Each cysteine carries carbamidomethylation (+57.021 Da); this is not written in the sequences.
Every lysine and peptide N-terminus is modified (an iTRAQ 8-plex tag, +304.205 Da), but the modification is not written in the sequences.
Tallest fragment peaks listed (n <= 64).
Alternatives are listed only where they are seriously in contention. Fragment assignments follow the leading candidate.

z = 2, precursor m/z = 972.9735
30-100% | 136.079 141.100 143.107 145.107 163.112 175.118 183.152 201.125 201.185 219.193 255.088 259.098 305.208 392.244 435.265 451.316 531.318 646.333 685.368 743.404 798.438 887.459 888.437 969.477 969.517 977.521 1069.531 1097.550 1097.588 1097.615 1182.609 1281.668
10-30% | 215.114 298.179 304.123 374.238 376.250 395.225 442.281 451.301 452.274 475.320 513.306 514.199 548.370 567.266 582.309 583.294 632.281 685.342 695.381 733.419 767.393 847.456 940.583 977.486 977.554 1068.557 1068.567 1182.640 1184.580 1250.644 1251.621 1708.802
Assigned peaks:
- 175.118: y1 +R
- 435.265: y3 +IF
- 977.521: y8
- 392.244: b1 +S
Call: STSDASDGALWDIFR (prob. 0.90)
Calculated monoisotopic mass: 1943.9532 Da
Mass error: -10.7 ppm
Matched intensity: 9%
Cleavages seen: 4 of 14
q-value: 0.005
Taxon: Arachis hypogaea

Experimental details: The sample is from Arachis hypogaea. Conditions of this sample: run type: fraction series; material: shell; extract: high-pH reversed-phase peptide fraction; itraq channels: mixed treatment conditions. Cleavage enzyme: trypsin. Instrument of acquisition: TripleTOF 5600.